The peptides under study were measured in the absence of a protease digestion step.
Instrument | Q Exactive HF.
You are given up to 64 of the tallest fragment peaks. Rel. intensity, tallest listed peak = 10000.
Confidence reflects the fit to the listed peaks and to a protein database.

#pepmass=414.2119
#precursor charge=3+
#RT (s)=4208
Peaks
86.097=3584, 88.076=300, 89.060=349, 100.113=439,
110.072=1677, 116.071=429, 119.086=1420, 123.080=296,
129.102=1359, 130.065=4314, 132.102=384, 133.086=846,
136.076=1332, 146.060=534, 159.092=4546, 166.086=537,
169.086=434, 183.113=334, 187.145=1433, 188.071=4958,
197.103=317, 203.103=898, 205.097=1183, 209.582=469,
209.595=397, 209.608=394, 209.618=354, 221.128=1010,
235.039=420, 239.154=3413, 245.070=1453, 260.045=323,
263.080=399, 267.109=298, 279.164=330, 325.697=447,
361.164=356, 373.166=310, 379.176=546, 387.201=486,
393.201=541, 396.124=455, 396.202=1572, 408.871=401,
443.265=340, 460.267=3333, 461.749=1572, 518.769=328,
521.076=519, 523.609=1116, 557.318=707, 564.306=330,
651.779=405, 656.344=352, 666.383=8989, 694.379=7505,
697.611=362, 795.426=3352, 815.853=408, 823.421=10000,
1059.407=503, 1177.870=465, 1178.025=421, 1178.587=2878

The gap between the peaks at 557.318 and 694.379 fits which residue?
Gap of 137.061 observed, consistent with residue mass 137.059 for histidine (H).

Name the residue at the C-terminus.
Tryptophan, W.

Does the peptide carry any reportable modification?
No reportable modification.

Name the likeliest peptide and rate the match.
GRVFPHEVNW (prob. 99%)

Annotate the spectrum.
imm. H at 110.072; imm. W at 159.092; b2-NH3 at 197.103; y1 at 205.097; b5(2+) at 279.164; b4 at 460.267; b8(2+) at 461.749; b9(2+) at 518.769; b5 at 557.318; a6 at 666.383; b6 at 694.379; a7 at 795.426; b7 at 823.421

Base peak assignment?
That's b7 at m/z 823.421, in other words the first 7 residues (GRVFPHE), charge 1+.